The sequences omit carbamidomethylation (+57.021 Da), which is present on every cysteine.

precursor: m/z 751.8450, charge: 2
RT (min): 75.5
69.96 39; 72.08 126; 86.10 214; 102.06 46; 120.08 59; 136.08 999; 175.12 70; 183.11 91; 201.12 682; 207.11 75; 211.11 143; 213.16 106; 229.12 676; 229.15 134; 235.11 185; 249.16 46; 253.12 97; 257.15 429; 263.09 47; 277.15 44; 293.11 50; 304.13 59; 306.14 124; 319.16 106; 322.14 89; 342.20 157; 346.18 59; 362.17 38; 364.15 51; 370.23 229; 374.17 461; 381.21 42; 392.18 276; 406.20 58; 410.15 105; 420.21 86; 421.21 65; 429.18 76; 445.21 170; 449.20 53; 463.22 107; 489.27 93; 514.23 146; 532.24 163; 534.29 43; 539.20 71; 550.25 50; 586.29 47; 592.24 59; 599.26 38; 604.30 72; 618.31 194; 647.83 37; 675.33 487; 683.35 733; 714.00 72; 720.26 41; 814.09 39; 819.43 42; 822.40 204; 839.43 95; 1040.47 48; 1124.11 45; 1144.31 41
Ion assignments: 319.16 (y3 +GDK); 420.21 (y4 +T); 618.31 (y6 +PT); 675.33 (y7 +G); 822.40 (y8 +F); 1040.47 (y10 +SM); 229.12 (b2 +EV); 392.18 (b3 +Y); 463.22 (b4 +A); 550.25 (b5 +S); 211.11 (b2-H2O); 374.17 (b3-H2O); 445.21 (b4-H2O); 532.24 (b5-H2O); 102.06 (a1); 201.12 (a2); 207.11 (int YA-CO); 235.11 (int YA); 304.13 (int YAS-H2O); 322.14 (int YAS); 421.21 (int VYAS); 72.08 (imm V); 120.08 (imm F); 136.08 (imm Y)
First choice: EVYASMFGPTTGDK (confident, 99%)
PTMs: none
Formula: C66H99N15O23S
Calculated monoisotopic mass: 1501.6759 Da
Explained intensity: 58%
From protein: Urease (URE1, O13465)
Position in protein: 270-283
Neutral mass: 1501.675 Da

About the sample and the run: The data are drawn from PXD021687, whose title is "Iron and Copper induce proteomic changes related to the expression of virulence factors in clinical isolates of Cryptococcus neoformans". The sample analysed here came from Cryptococcus neoformans VNI. The study asks how combined iron and copper exposure changes the cytoplasmic proteome of two clinical isolates of Cryptococcus neoformans var. grubii VNI with high and low pathogenicity. Each isolate was grown in minimal medium with or without 50 µM iron plus 500 µM copper, in four biological replicates, and the conditions were compared by label-free quantitative proteomics. Experimental condition: strain: clinical isolate 2807 (VNI); material: cytoplasmic protein extract of yeast cells; medium: minimal medium. Proteins were digested with trypsin. Spectra from Q Exactive HF.